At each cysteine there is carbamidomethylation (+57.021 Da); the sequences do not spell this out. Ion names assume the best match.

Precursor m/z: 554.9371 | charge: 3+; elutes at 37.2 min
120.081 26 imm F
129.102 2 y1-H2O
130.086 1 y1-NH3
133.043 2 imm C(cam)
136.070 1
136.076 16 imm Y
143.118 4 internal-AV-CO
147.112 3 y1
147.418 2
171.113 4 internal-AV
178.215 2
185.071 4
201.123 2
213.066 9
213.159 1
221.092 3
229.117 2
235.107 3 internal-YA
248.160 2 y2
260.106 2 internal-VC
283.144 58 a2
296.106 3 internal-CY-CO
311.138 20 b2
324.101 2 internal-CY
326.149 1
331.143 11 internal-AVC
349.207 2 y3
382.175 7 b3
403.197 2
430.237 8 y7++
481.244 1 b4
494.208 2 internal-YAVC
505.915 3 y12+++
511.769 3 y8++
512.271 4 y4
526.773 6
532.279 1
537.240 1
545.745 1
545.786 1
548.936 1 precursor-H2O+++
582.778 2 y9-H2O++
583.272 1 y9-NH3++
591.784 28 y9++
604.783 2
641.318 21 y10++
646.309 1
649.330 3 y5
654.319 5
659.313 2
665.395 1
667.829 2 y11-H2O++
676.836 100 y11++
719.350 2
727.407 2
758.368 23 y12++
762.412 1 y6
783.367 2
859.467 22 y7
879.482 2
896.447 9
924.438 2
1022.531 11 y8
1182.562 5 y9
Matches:
1. FYAVCYPLHYTTK, 99%
Modified residues: only the fixed ones; Elemental formula: C80H111N17O20S; Theoretical neutral mass: 1661.7912 Da; Backbone bonds with an ion: 12 of 12; Precursor neutral mass: 1661.789 Da; Order not fixed by the main ion series: none

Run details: Experimental condition: run type: standard. The experiment used HCD for fragmentation. These are synthetic peptides, not a digest.